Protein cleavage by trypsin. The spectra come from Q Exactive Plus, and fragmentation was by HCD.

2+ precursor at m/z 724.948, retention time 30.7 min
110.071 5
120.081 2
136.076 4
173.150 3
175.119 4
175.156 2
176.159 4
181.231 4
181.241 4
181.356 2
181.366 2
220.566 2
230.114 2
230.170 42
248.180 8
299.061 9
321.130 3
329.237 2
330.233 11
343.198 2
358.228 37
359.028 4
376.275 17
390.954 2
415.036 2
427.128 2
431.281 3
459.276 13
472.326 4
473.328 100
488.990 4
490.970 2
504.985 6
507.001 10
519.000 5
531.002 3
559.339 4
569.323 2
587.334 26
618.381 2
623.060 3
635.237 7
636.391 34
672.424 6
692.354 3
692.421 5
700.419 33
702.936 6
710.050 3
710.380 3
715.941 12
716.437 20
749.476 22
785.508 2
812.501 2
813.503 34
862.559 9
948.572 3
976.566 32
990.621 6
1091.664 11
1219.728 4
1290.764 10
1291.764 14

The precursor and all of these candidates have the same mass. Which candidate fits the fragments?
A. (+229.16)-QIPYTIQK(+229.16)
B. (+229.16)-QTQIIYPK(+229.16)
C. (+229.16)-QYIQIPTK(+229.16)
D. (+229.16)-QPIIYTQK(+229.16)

B, i.e. (+229.16)-QTQIIYPK(+229.16). b and y ion matches: 3 for A, 13 for B, 3 for C and 3 for D.

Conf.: very high
Annotated peaks: Imm-Y (136.076); int. TQ (230.114); whole tag (230.170); a1 (330.233); int. TQI (343.198); b1 (358.228); y1 (376.275); a2 (431.281); b2 (459.276); y2 (473.328); a3 (559.339); b3-H2O (569.323); b3 (587.334); y3-H2O (618.381); y3 (636.391); a4 (672.424); b4 (700.419); precursor-H2O(2+) (715.941); precursor-NH3(2+) (716.437); y4 (749.476); a5 (785.508); b5 (813.503); y5 (862.559); a6 (948.572); b6 (976.566); y6 (990.621); y7 (1091.664)